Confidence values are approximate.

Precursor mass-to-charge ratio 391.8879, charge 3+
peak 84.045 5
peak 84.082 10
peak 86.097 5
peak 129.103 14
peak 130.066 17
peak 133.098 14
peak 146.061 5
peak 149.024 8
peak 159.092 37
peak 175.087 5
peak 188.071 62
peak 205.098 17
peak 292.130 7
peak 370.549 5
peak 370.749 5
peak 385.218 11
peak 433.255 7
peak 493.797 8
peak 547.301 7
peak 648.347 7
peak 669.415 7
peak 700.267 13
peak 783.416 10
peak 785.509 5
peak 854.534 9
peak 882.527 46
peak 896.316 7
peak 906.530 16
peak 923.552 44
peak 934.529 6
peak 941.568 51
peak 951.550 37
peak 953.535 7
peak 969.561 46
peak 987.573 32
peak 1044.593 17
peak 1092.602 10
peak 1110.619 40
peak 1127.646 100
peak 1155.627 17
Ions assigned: 205.10 y1 +W; 292.13 y2 +S; 385.22 b3 +RID; 669.42 b5 +RK; 882.53 b7 +VN; 969.56 b8 +S; 433.26 b7-NH3++; 951.55 b8-H2O; 854.53 a7; 941.57 a8; 84.08 imm(K-NH3); 86.10 imm(L/I); 159.09 imm(W)
Shortlist:
1. RIDRKVNSW - confident
Monoisotopic mass: 1172.6414 Da | Share of listed intensity explained: 37% | Backbone bonds with an ion: 4 of 8 | From protein: Neuralized-like protein 4 (NEURL4, Q96JN8) | Observed mass: 1172.642 Da | Order not fixed by the main ion series: R1-D3, R4-K5, V6-N7

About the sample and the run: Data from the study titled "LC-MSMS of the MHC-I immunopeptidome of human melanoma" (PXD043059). Species of origin: Homo sapiens. Experimental condition: extract: MHC class I immunoprecipitated peptides. There was no protease digestion in this experiment. The instrument used was orbitrap.